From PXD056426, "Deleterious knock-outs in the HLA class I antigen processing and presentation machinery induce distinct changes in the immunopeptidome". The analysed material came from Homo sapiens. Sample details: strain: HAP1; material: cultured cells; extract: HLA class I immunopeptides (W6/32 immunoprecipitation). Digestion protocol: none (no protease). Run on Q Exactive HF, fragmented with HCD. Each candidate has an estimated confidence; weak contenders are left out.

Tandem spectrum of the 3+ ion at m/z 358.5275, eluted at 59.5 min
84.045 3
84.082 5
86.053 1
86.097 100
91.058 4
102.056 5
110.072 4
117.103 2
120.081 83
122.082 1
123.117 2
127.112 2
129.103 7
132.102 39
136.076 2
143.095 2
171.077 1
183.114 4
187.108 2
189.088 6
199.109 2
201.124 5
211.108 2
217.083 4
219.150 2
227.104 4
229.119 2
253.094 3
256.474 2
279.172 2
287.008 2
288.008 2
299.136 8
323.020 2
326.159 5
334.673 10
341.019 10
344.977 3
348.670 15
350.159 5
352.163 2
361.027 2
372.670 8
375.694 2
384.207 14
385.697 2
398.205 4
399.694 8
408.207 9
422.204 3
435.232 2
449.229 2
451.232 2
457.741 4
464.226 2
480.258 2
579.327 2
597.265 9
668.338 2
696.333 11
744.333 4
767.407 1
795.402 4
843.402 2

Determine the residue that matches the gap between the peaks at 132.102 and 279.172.
Taking the difference yields 147.070, in agreement with phenylalanine (F), residue mass 147.068.

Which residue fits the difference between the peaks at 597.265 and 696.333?
Gap 99.068: valine (V), residue mass 99.068.

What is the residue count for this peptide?
Residues: 9.

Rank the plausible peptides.
SEKHDVVFL
Conf.: firm
Also possible: none in contention

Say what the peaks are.
132.102  y1
279.172  y2
217.083  b2
597.265  b5
299.136  b5++
696.333  b6
348.670  b6++
795.402  b7
398.205  b7++
464.226  b4-H2O
189.088  a2
668.338  a6
767.407  a7
253.094  int. HD
352.163  int. HDV
451.232  int. HDVV
480.258  int. KHDV
84.045  immonium E-H2O
84.082  immonium K-NH3
86.097  immonium L/I
102.056  immonium E
110.072  immonium H
120.081  immonium F

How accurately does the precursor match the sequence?
theoretical_mz=358.5257; error=+5.0 ppm.

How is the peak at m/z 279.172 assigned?
m/z: 279.172 | Ion: y2 | Description: the last 2 residues (FL), charge 1+